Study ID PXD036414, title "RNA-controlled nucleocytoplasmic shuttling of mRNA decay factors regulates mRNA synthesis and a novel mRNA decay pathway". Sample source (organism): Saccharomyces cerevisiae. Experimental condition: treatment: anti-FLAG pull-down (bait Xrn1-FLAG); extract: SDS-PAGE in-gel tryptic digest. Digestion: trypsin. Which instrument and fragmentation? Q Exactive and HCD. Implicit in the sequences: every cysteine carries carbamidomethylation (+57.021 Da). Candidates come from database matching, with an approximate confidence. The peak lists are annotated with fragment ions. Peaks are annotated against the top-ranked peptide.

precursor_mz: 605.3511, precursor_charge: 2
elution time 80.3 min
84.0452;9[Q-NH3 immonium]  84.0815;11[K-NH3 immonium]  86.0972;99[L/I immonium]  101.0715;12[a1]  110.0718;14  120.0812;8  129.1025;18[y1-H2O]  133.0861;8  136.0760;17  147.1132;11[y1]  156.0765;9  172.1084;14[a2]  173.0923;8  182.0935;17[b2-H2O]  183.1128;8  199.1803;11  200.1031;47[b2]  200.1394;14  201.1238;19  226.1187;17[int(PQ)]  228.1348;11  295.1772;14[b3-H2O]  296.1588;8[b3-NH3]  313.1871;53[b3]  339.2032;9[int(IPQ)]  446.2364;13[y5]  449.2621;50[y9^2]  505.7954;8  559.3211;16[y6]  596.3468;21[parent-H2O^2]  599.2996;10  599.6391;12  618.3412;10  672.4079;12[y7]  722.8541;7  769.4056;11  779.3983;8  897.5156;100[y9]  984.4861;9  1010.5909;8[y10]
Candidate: QAIPQIIGNAGK - firm, 99%
Modifications: none; Elemental formula: C53H92N16O16; Calculated monoisotopic mass: 1208.6877 Da; Cleavages seen: 6 of 11; From protein: ATP-dependent RNA helicase DBP7 (DBP7, P36120); Precursor neutral mass: 1208.688 Da